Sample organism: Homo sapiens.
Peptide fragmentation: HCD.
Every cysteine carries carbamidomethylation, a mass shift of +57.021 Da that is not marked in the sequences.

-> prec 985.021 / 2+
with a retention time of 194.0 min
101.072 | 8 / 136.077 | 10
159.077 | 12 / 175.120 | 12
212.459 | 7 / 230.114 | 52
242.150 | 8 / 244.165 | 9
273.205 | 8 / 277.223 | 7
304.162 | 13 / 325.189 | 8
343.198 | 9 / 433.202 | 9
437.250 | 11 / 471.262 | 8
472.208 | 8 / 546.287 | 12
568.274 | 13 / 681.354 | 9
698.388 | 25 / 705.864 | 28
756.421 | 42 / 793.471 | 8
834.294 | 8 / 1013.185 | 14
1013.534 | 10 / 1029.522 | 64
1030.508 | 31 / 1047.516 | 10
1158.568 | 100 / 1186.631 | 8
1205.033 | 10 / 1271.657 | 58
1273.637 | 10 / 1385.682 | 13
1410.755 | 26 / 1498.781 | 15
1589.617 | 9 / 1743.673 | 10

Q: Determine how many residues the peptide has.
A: The peptide is 18 residues long.

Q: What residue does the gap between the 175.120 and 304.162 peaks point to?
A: The gap equals 129.042 and corresponds to glutamate (E), which has a residue mass of 129.043.

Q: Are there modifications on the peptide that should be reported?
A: No reportable modification.

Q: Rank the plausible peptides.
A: SAALQNLIEGSEPILEER (prob. 99%)

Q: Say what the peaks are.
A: 175.120 [y(1)], 304.162 [y(2)], 433.202 [y(3)], 546.287 [y(4)], 756.421 [y(6)], 1029.522 [y(9)], 1158.568 [y(10)], 1271.657 [y(11)], 1498.781 [y(13)], 159.077 [b(2)], 230.114 [b(3)], 343.198 [b(4)], 471.262 [b(5)], 698.388 [b(7)], 325.189 [b(4)-H2O], 568.274 [b(6)-NH3], 681.354 [b(7)-NH3], 793.471 [b(8)-H2O], 242.150 [internal LQ], 101.072 [Imm-Q]

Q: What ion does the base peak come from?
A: m/z 1158.568 is labelled y(10), which refers to the last 10 residues (EGSEPILEER), charge 1+.

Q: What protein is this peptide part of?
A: Utrophin (UTRN, P46939), residues 1608 to 1625.